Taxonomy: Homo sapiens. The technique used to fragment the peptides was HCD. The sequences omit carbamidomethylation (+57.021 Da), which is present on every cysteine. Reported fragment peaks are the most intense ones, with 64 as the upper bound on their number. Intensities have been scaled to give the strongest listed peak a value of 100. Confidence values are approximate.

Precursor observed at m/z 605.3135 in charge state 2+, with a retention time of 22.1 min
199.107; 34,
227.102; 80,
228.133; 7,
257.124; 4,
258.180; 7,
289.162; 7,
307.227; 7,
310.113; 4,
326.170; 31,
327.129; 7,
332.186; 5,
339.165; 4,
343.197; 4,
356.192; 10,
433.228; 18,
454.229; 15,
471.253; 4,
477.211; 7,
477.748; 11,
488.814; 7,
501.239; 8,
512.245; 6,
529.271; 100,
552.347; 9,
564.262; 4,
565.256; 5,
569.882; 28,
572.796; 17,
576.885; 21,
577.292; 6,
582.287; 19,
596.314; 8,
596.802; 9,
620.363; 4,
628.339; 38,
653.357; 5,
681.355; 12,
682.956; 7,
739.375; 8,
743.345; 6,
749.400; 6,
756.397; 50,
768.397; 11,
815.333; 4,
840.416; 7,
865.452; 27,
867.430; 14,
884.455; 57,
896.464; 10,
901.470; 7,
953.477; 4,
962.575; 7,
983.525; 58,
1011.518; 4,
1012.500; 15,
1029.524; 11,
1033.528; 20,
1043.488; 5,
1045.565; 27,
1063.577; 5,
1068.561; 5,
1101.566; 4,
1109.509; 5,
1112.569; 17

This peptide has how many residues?
Peptide length = 11 residues.

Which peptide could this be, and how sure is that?
1) PEVQQVPAGER (prob. 0.99)

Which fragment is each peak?
* 199.11 = a2
* 227.10 = b2
* 228.13 = internal-VQ
* 257.12 = internal-QQ
* 326.17 = b3
* 356.19 = internal-VQQ
* 454.23 = b4
* 512.25 = y5-NH3
* 529.27 = y5
* 565.26 = b5-NH3
* 582.29 = b5
* 596.80 = prec-NH3++
* 628.34 = y6
* 653.36 = a6
* 681.36 = b6
* 739.38 = y7-NH3
* 756.40 = y7
* 867.43 = y8-NH3
* 884.46 = y8
* 983.53 = y9
* 1112.57 = y10

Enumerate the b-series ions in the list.
b2, b3, b4, b5 and b6.

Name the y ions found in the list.
y5, y6, y7, y8, y9 and y10.